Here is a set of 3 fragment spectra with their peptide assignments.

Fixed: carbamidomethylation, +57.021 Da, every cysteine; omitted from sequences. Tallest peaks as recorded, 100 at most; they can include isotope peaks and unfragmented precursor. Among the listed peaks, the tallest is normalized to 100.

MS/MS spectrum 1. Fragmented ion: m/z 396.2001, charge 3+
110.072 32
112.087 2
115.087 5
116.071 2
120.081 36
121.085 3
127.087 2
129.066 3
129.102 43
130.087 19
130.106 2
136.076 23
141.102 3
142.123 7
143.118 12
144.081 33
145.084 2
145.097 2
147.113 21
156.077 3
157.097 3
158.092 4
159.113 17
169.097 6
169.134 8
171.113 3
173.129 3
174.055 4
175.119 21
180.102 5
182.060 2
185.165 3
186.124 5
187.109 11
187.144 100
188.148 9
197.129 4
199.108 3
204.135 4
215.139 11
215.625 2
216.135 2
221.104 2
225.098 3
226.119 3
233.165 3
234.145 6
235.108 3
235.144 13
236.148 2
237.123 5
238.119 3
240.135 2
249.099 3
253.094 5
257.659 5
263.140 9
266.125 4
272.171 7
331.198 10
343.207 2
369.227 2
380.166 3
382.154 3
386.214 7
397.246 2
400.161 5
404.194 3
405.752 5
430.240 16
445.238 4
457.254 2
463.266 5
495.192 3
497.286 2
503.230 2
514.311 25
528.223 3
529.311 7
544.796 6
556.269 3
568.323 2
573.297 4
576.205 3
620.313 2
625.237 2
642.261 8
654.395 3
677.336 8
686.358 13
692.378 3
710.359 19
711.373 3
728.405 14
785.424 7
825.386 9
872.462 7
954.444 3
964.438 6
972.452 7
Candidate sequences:
1. TLFDHQNPSK, very strong
Mods: none
Precursor mass error: +0.5 ppm
What each peak is:
ion	m/z
y1	147.11
y2	234.15
y3	331.20
y4	445.24
y5	573.30
y6	710.36
y7	825.39
y8	972.45
b2	215.14
y1-H2O	129.10
y1-NH3	130.09
y2-H2O	216.14
y3-H2O++	157.10
y5-NH3	556.27
y7-H2O++	404.19
y8-H2O	954.44
b2-H2O	197.13
a2	187.14
internal-HQN	380.17
internal-FDH	400.16
internal-DHQN	495.19
internal-FDHQ	528.22
H immonium	110.07
F immonium	120.08
F immonium M+1	121.09
y1-H2O M+1	130.11
a2 M+1	188.15

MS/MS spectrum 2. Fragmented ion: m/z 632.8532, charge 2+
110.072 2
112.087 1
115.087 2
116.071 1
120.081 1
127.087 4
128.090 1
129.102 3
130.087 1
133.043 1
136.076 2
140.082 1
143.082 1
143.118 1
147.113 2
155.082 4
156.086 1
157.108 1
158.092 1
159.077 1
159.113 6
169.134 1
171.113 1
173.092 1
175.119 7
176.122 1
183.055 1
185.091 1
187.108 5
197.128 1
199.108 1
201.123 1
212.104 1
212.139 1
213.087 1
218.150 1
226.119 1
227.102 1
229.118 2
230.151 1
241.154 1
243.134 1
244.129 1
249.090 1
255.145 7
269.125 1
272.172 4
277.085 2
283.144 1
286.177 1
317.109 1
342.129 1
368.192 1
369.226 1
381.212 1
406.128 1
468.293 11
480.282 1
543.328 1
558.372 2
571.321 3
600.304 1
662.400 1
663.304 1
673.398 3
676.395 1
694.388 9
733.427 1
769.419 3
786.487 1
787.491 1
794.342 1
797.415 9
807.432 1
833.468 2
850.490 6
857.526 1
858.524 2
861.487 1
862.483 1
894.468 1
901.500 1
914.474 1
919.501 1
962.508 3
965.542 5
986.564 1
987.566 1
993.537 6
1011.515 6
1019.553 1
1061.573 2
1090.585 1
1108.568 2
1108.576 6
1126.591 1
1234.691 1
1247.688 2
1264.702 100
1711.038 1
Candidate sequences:
1. SVVERPEPVPR, very strong
Mods: none
Precursor mass error: -1.3 ppm
What each peak is:
ion	m/z
y1	175.12
y2	272.17
y4	468.29
y6	694.39
y7	850.49
b2	187.11
b3	286.18
b5	571.32
b7	797.42
b8	894.47
b9	993.54
b10	1090.59
y1-H2O	157.11
y1-NH3	158.09
y2-NH3	255.15
y7-NH3	833.47
y8-NH3	962.51
y9-NH3	1061.57
a2	159.11
a5	543.33
a7	769.42
a9	965.54
precursor	1264.70
R-NH3 immonium	112.09
y1 M+1	176.12

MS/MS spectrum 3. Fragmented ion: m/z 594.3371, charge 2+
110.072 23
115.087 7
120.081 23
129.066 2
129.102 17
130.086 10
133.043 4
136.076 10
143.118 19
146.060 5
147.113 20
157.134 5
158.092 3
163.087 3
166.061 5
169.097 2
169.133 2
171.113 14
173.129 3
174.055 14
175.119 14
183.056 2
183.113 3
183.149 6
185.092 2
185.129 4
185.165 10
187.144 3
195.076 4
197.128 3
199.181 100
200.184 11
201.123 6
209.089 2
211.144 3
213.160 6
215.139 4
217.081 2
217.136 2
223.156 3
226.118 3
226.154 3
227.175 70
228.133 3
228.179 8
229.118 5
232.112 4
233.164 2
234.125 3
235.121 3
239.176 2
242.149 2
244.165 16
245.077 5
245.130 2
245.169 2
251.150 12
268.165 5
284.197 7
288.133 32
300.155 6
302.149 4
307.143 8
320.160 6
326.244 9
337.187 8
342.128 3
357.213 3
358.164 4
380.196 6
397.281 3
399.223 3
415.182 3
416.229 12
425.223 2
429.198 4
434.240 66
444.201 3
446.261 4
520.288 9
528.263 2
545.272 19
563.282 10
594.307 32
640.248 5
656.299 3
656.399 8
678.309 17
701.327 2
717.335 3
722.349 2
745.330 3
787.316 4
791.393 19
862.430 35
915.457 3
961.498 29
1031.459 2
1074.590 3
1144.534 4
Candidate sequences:
1. LLVAIDEPW[Trp->Kynurenin]K, strong
Mods: oxidation to kynurenine on W9
Precursor mass error: -0.1 ppm
What each peak is:
ion	m/z
y1	147.11
y2	337.19
y3	434.24
y4	563.28
y5	678.31
y6	791.39
y7	862.43
y8	961.50
y9	1074.59
b2	227.18
b3	326.24
b4	397.28
y1-H2O	129.10
y1-NH3	130.09
y2-NH3	320.16
y3-H2O	416.23
y4-H2O	545.27
a2	199.18
internal-VA-CO	143.12
internal-AI-CO	157.13
internal-VA	171.11
internal-AI	185.13
internal-LV-CO	185.17
internal-ID-CO	201.12
internal-LV	213.16
internal-DE-CO	217.08
internal-ID	229.12
internal-DE	245.08
internal-LVA	284.20
internal-PW[Trp->Kynurenin]	288.13
internal-AID	300.16
internal-DEP	342.13
internal-VAID	399.22
internal-AIDE	429.20
a2 M+1	200.18
b2 M+1	228.18

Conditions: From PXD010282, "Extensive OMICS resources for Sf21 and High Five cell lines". Species listed for the study: Spodoptera frugiperda and Trichoplusia ni. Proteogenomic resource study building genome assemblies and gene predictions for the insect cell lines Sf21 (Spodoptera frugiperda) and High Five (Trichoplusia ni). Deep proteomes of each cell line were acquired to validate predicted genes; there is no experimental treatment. Enzyme: trypsin. Fragment m/z values are singly charged equivalents where a charge could be assigned, and as recorded otherwise.